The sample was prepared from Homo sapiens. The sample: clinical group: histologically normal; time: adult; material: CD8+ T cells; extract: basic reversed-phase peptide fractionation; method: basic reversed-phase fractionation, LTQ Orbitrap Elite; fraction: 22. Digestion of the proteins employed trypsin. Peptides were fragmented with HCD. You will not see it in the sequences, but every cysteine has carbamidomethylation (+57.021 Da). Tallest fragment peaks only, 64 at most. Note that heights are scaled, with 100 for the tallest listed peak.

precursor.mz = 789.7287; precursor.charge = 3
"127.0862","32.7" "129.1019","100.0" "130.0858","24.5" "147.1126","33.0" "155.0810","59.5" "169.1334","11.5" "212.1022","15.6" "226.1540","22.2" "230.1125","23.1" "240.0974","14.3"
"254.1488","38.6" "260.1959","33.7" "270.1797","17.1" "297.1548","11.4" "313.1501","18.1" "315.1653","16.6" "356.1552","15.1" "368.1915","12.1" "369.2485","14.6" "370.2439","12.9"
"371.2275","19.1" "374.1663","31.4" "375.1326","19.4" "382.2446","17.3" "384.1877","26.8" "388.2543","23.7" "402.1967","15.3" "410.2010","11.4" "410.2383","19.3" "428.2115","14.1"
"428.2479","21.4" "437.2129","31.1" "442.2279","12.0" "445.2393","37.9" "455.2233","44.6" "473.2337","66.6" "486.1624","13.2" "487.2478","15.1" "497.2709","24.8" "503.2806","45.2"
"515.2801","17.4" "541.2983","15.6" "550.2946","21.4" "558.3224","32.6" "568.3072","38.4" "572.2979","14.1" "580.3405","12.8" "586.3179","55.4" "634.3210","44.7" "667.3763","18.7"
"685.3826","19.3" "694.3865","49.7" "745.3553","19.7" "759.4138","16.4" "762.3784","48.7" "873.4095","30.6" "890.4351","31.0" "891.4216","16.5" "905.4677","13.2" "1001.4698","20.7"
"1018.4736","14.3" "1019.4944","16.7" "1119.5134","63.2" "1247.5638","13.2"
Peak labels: y1 +K = 147.1126 | y2 +L = 260.1959 | y3 +Q = 388.2543 | y4 +N(+0.98) = 503.2806 | y5 +M = 634.3210 | y6 +Q = 762.3784 | y7 +Q = 890.4351 | b2 +GP = 155.0810 | b3 +V = 254.1488 | b4 +K = 382.2446 | b6 +PT = 580.3405 | b8 +GG = 694.3865 | y1-H2O = 129.1019 | y1-NH3 = 130.0858 | y3-H2O = 370.2439 | y3-NH3 = 371.2275 | y6-NH3 = 745.3553 | y7-NH3 = 873.4095 | y7-NH3++ = 437.2129 | y8-NH3 = 1001.4698 | a2 = 127.0862 | a3 = 226.1540 | internal GGP = 212.1022 | internal TQ = 230.1125 | internal PTGG = 313.1501 | internal QMN(+0.98) = 375.1326 | internal PTGGP = 410.2010
Putative peptide: GPVKPTGGPGGGGTQTQQQMN(+0.98)QLK 98%
Precursor error: -0.2 ppm
Matched intensity: 50%
Bond coverage: 12 of 23
Neutral mass: 2366.164 Da
Residues whose order the peaks leave open: G1-P2, P5-T6, P9-Q17